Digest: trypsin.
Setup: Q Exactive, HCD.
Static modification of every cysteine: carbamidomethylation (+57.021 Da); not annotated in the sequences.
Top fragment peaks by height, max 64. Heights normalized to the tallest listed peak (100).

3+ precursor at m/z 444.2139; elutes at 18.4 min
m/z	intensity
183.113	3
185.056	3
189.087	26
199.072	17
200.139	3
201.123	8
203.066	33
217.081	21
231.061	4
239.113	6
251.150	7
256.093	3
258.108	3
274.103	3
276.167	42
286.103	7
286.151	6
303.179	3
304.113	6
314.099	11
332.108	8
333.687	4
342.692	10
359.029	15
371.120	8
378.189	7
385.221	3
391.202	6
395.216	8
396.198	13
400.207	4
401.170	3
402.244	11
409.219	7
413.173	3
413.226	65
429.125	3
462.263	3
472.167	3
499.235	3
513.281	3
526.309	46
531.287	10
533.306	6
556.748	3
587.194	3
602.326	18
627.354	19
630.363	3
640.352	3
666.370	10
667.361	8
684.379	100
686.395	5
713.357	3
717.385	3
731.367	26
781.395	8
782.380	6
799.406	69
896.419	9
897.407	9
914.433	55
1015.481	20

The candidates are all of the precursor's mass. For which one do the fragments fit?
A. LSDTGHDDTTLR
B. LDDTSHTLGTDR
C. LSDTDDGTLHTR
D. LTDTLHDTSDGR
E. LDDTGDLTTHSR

The answer is C. Per candidate, the matched b and y ions number 3 for A, 2 for B, 11 for C, 0 for D and 0 for E.

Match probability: 99%
Peak labels: 684.379 [y6] | 799.406 [y7] | 413.226 [y3] | 914.433 [y8] | 526.309 [y4] | 276.167 [y2] | 203.066 [SD internal] | 189.087 [DT-CO internal] | 217.081 [DT internal] | 1015.481 [y9] | 627.354 [y5] | 199.072 [DT-H2O internal] | 396.198 [y3-NH3] | 314.099 [DTD-H2O internal] | 666.370 [y6-H2O] | 342.692 [y6^2+] | 896.419 [y8-H2O] | 897.407 [y8-NH3] | 201.123 [b2] | 781.395 [y7-H2O] | 332.108 [DTD internal] | 395.216 [y3-H2O] | 286.103 [SDT-H2O internal] | 251.150 [LH internal] | 409.219 [GTLH internal] | 304.113 [SDT internal] | 782.380 [y7-NH3] | 391.202 [y7-H2O^2+] | 239.113 [HT internal] | 231.061 [DD internal] | 400.207 [y7^2+] | 333.687 [y6-H2O^2+] | 185.056 [SD-H2O internal] | 274.103 [DGT internal] | 499.235 [y9-H2O^2+] | 183.113 [b2-H2O] | 556.748 [y10-H2O^2+] | 256.093 [DGT-H2O internal]